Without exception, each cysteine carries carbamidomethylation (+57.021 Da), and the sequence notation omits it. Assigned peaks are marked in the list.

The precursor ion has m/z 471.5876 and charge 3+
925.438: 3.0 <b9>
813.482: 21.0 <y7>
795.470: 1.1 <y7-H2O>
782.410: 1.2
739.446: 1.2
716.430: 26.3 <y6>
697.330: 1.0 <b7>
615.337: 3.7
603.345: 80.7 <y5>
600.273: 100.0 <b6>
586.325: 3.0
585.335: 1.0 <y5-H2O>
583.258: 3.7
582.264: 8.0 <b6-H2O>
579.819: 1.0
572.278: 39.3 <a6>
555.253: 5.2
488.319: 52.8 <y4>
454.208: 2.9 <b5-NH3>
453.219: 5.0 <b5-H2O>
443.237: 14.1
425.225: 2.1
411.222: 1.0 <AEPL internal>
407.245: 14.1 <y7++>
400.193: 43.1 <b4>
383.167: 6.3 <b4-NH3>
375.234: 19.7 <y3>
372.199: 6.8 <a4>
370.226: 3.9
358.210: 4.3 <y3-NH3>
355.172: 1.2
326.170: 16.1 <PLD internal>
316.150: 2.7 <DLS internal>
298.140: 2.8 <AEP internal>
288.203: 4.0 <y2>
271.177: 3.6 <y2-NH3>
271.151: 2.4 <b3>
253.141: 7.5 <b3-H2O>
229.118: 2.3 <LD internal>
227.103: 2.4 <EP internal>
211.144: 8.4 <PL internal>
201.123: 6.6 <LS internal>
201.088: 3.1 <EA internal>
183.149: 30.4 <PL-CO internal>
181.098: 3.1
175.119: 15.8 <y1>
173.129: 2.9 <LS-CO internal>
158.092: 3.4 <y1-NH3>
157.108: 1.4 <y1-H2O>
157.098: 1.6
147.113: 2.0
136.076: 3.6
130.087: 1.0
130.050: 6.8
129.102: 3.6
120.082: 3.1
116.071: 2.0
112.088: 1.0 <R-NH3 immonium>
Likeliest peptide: RGGEAEPLDLSLR (99%)
Modifications: none
Bonds covered: 9 of 12
Source protein: Zinc finger protein 219 (ZNF219, Q9P2Y4)
Residues: 620-632
Organism: Homo sapiens
Precursor neutral mass: 1411.741 Da
Residues the ladder does not order: R1-G3, A5-E6

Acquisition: Organism: Homo sapiens. Note that fragmentation was by HCD.